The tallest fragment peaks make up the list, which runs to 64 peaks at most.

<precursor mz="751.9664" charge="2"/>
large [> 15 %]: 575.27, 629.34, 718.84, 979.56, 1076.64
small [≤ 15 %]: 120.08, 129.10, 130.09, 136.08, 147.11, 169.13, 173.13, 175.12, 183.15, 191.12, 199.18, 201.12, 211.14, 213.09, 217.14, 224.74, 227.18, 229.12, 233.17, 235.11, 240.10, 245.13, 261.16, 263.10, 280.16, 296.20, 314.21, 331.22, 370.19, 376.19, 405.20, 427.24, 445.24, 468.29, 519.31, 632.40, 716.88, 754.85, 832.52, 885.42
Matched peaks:
mz,ion
147.11,y1 +K
519.31,y5
632.40,y6 +I
832.52,y8 +SI
1076.64,y10 +PF
227.18,b2 +LL
314.21,b3 +S
129.10,y1-H2O
130.09,y1-NH3
201.12,y2-NH3
296.20,b3-H2O
199.18,a2
211.14,internal-LP
217.14,internal-PF-CO
235.11,internal-FS
245.13,internal-PF
445.24,internal-SLPF
Shortlist:
  LLSLPFSIISLTAK	very high, 99%
Explained intensity: 45%
Bonds covered: 7 of 13
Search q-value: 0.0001
Taxon: Toxoplasma gondii
Order not fixed by the main ion series: P5-F6, S7-I8, S10-A13

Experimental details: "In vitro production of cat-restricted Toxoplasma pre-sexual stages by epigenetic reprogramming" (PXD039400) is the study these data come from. The study's record names Homo sapiens and Toxoplasma gondii RH. Experimental condition: strain: RH AP2XII-1 mAID / AP2XI-2 mAID; material: infected human foreskin fibroblast cells; genotype: AP2XII-1 and AP2XI-2 conditional double knockdown (auxin-inducible degron); treatment: indole-3-acetic acid (AP2 depletion); time: 48 h; medium: DMEM with 10% fetal bovine serum. Digestion enzyme: trypsin. MS instrument: Q Exactive HF.